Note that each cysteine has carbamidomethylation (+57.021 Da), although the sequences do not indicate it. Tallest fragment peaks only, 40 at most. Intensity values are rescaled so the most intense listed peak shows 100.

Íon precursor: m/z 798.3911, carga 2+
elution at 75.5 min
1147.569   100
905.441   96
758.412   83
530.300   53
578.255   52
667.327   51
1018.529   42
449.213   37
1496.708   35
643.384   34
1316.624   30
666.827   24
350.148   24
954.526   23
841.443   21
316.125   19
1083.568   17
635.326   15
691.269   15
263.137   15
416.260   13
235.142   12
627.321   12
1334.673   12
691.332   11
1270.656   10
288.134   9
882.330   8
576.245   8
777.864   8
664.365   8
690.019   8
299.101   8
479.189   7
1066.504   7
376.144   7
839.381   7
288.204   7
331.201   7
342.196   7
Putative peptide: VYWELM[Oxidation]DLNQIR (99%)
PTMs: oxidation on M6 | Elemental formula: C72H110N18O21S | Precursor error: -8.6 ppm | Matched intensity: 85% | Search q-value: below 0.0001 | Stretches of unproven order: I11-R12
Peak labels: 1147.569 is y9 | 905.441 is y7 | 758.412 is y6 | 530.300 is y4 | 578.255 is b4 | 667.327 is y10^2 | 1018.529 is y8 | 449.213 is b3 | 1496.708 is y11 | 643.384 is y5 | 1316.624 is y10-NH3 | 350.148 is int(YW) | 954.526 is y8-CH4SO | 841.443 is y7-CH4SO | 316.125 is int(WE) | 1083.568 is y9-CH4SO | 635.326 is y10-CH4SO^2 | 263.137 is b2 | 416.260 is y3 | 235.142 is a2 | 691.332 is b5 | 288.134 is int(WE-CO) | 576.245 is int(WELM[Oxidation]) | 479.189 is int(YWE) | 288.204 is y2

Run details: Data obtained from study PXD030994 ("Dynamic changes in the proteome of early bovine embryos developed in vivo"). Origin (species): Bos taurus. The sample: strain: Holstein (donor dams); material: pooled embryos; setting: developed in vivo; time: blastocyst. The protease here was trypsin. What were the spectra measured on? timsTOF Pro.